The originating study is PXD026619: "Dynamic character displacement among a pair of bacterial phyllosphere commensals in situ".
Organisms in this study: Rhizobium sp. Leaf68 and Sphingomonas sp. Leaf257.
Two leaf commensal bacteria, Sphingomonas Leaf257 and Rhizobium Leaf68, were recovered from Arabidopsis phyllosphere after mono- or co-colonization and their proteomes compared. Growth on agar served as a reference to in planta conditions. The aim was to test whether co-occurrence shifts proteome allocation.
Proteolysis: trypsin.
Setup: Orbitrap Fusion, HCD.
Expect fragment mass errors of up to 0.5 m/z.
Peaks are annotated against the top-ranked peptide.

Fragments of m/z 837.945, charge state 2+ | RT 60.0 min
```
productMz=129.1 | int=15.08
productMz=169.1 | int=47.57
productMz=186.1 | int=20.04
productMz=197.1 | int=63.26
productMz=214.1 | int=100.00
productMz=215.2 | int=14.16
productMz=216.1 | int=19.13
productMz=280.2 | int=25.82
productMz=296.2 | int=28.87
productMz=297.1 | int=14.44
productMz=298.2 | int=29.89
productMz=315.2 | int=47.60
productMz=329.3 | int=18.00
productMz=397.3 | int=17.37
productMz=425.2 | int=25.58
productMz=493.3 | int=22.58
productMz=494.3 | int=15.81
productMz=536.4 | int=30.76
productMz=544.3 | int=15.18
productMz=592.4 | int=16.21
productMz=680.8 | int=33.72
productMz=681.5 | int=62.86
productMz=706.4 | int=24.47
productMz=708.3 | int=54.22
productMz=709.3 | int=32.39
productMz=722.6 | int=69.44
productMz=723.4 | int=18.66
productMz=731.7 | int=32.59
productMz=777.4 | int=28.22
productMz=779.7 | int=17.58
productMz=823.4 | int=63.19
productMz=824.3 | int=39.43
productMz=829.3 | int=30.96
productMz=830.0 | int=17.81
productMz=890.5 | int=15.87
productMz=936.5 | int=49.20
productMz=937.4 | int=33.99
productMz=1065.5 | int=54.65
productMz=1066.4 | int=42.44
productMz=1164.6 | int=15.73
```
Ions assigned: 214.1: y(2)-H2O, 329.3: y(3), 397.3: b(4)-NH3, 544.3: y(5), 722.6: b(13)++, 829.3: prec-H2O++
Peptide: LGDKELNFTLSQPGR
Probability: 60%